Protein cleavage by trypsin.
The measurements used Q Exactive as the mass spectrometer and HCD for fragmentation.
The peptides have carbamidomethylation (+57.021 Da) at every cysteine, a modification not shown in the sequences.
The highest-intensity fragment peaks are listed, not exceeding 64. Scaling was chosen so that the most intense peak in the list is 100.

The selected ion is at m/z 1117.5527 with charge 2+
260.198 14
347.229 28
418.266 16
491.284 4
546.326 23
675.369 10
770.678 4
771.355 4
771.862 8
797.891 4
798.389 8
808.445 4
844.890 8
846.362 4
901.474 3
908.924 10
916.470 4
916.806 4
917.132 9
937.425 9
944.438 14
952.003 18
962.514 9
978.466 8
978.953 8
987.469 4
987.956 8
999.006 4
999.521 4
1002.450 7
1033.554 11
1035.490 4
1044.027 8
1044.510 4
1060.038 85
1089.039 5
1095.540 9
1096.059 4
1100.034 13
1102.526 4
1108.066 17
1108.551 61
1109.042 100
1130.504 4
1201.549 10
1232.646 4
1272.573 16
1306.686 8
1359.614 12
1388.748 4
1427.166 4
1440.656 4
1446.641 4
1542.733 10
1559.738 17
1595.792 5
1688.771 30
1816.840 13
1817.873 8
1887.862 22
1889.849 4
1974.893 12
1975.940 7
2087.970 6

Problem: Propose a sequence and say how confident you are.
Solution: DSETGENIRQAASSLQ(+0.98)QASLK
Assignment confidence: 0.99
Also possible: none close

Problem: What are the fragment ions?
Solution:
y2 260.20
y3 347.23
y4 418.27
y5 546.33
y6 675.37
y9 962.51
y10 1033.55
y12 1232.65
y13 1388.75
y15^2 808.45
y17^2 901.47
y18^2 952.00
y20^2 1060.04
b8 846.36
b9 1002.45
b10 1130.50
b11 1201.55
b12 1272.57
b13 1359.61
b14 1446.64
b15 1559.74
b16 1688.77
b16^2 844.89
b17 1816.84
b17^2 908.92
b18 1887.86
b18^2 944.44
b19 1974.89
b19^2 987.96
b20 2087.97
b20^2 1044.51
b15-H2O^2 771.36
b15-NH3^2 771.86
b19-H2O^2 978.95
b20-H2O^2 1035.49
precursor-H2O^2 1108.55
precursor-NH3^2 1109.04

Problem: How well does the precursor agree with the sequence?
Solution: The calculated m/z is 1117.5484, so the error is +3.9 ppm.

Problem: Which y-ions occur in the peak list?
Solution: y2, y3, y4, y5, y6, y9, y10, y12, y13, y15, y17, y18 and y20.

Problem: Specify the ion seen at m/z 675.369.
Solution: The signal at m/z 675.369 is annotated y6: the last 6 residues (QQASLK), charge 1+.